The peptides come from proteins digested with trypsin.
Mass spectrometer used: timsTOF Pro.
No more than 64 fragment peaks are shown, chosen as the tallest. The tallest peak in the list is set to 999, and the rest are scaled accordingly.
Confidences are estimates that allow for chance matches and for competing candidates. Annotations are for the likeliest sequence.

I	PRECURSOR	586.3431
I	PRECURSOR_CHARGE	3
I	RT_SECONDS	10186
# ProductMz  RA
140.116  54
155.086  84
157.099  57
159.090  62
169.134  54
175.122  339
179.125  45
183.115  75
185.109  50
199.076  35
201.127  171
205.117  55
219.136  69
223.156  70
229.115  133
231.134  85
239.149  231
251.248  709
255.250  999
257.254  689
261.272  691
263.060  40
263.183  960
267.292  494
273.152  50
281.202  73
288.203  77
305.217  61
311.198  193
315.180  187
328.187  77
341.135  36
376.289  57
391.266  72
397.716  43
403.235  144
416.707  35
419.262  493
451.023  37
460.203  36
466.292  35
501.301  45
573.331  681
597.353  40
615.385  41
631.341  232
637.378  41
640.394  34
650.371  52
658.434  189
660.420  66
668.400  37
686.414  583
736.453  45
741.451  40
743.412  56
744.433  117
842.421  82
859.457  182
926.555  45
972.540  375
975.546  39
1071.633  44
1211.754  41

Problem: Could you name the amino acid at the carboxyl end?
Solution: R (arginine).

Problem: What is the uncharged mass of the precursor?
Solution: 1756.007 Da, found by subtracting 1.00728 from the m/z and multiplying the difference by 3.

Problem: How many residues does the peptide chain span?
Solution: 13 residues in total.

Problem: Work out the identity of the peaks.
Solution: y1 at 175.122, y2 at 288.203, y3 at 403.235, y5 at 631.341, y6 at 744.433, y7 at 859.457, y8 at 972.540, b1 at 419.262, b3 at 573.331, b4 at 686.414, y7-NH3 at 842.421, b4-H2O at 668.400, a1 at 391.266, internal-VLD at 328.187, whole tag at 305.217

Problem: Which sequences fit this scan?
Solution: [+304.2071]-NPGLVLDIVEDLR
Reliability: near certain
Other contenders: none